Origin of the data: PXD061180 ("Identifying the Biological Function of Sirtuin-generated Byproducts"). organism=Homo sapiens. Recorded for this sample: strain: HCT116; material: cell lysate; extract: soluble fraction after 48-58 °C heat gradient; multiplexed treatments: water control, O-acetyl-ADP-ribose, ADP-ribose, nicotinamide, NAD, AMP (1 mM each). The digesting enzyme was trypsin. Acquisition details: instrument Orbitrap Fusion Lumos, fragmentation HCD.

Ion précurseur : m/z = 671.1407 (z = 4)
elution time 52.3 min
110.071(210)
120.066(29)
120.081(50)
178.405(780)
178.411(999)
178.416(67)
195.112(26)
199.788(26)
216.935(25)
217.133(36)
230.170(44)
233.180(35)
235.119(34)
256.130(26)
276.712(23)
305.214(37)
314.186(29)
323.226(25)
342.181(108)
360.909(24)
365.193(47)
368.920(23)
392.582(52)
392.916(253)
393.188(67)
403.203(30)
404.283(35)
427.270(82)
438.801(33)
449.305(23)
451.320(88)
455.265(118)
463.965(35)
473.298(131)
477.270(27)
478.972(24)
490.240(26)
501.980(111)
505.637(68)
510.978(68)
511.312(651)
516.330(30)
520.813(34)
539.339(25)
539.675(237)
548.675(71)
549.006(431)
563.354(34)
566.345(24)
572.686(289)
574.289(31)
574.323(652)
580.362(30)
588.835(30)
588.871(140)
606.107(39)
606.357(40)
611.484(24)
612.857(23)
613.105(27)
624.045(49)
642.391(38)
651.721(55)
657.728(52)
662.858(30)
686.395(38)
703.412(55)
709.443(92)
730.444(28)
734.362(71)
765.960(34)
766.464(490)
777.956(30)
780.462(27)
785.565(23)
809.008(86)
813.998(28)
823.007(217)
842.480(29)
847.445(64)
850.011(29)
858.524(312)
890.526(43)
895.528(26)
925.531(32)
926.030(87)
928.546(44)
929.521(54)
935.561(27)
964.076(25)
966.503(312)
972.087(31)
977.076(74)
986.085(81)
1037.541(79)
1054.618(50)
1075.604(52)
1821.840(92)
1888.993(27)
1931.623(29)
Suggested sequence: [+304.2071]-RK[+304.2071]PADLQNLAPGTHPPFIT
Confidence: 99%
Close rivals: -
Modifications: a TMTpro tag on the N-terminus and a TMTpro tag on K2
Formula: C110[13C]14H199N29[15N]4O32
Calculated mass: 2680.5310 Da
Share of listed intensity explained: 54%
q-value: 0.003
Organism: Homo sapiens
Neutral mass: 2680.534 Da
Specificity: one end was not made by the enzyme
Stretches of unproven order: R1-D5, L6-Q7, P11-G12, P16-I18
Fragment ions:
- 110.071: Imm-H
- 120.066: y1
- 120.081: Imm-F
- 195.112: internal PP
- 235.119: internal HP
- 256.130: internal PGT
- 305.214: whole tag
- 342.181: internal PPF
- 392.916: b5+++
- 393.188: internal PGTH
- 438.801: b2-NH3++
- 455.265: internal PPFI
- 473.298: b7+++
- 477.270: y4
- 490.240: internal PGTHP
- 511.312: b8+++
- 549.006: b9+++
- 572.686: b10+++
- 574.323: y5
- 580.362: b5-NH3++
- 588.871: b5++
- 624.045: b12+++
- 657.728: b13+++
- 703.412: b14+++
- 709.443: b7++
- 766.464: b8++
- 813.998: b9-H2O++
- 823.007: b9++
- 850.011: b10-NH3++
- 858.524: b10++
- 935.561: b12++
- 966.503: y9
- 977.076: b13-H2O++
- 986.085: b13++
- 1037.541: y10
- 1054.618: b14++